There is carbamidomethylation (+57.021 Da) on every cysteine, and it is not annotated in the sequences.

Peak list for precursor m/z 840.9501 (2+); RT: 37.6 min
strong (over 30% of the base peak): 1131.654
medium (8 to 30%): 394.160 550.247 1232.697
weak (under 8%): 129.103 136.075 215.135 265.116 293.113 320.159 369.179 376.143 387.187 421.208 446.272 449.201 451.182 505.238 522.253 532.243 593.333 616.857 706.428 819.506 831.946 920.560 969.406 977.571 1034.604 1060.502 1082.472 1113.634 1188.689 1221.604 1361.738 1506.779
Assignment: GVYETPGGTILFTAVR, probability 0.99
Mods: none; Chemical formula: C77H121N19O23; Precursor error: -1.6 ppm; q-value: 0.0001; Protein: argininosuccinate synthase (CEY00_Acc18037, A0A2R6QGD3); Location: 317-332; Species: Actinidia chinensis; Neutral mass: 1679.886 Da; Residues whose order the peaks leave open: G1-Y3, T13-V15
Peak identities:
129.103  a2
136.075  Y immonium
265.116  internal YE-CO
293.113  internal YE
320.159  b3
394.160  internal YET
421.208  a4
446.272  y4
449.201  b4
522.253  a5
532.243  b5-H2O
550.247  b5
593.333  y5
616.857  y12 2+
706.428  y6
819.506  y7
831.946  parent-H2O 2+
920.560  y8
977.571  y9
1034.604  y10
1113.634  y11-H2O
1131.654  y11
1232.697  y12
1361.738  y13
1506.779  b15

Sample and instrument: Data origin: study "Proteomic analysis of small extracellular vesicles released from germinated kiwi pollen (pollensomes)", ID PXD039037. Sample: Actinidia chinensis. Experimental condition: material: extracellular vesicles from pollen; treatment: germinated pollen; medium: germination medium (10% sucrose, boric acid, calcium nitrate). The protease used was trypsin. The mass spectrometer was TripleTOF 6600.